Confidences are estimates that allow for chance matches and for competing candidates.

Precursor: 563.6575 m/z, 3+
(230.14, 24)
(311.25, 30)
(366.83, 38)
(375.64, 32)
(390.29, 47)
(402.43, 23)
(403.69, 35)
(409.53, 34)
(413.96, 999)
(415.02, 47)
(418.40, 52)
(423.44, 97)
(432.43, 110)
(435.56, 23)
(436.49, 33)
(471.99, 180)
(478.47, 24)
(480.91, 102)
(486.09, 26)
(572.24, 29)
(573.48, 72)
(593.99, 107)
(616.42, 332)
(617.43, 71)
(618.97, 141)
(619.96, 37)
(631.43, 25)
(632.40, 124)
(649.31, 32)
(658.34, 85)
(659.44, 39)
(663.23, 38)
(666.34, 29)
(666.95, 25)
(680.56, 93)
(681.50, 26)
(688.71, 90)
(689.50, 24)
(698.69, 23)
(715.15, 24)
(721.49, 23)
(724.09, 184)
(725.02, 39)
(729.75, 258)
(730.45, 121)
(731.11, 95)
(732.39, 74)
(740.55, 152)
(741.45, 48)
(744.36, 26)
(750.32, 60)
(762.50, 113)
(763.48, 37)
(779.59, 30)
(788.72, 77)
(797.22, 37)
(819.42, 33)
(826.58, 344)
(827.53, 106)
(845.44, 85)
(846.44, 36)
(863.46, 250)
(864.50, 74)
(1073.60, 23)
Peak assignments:
390.29,y3
413.96,y7++
423.44,b8-H2O++
432.43,b8++
471.99,b9-H2O++
480.91,b9++
593.99,b11++
616.42,y5
617.43,y5 13C
731.11,y13-H2O++
762.50,b7
763.48,b7 13C
788.72,y14++
826.58,y7
827.53,y7 13C
845.44,b8-H2O
846.44,b8-H2O 13C
863.46,b8
864.50,b8 13C
1073.60,b10
Likeliest peptide: IPDHVTVTPIIINEK
ID confidence: near certain, 99%
Other contenders: none in contention
Modifications: none
Molecular formula: C77H129N19O23
Theoretical neutral mass: 1687.9509 Da
Backbone bonds with an ion: 7 of 14
From protein: Uncharacterized protein (B9G79_09395, A0A1Z3N8G7)
Neutral mass: 1687.951 Da

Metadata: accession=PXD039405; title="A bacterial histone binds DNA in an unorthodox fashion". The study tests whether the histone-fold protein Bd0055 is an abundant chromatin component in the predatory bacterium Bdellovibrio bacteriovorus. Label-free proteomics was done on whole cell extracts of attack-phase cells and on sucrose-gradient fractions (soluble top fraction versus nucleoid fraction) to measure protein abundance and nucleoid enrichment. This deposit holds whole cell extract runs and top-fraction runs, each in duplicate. Experimental condition: organism: Bdellovibrio bacteriovorus; material: cells; extract: sucrose gradient top fraction (soluble cytosolic proteins); method: LTQ Orbitrap Velos, CID, 120 min stepped gradient. Protein cleavage by trypsin. Dissociation method: CID. Fragment tolerance: 0.5 m/z.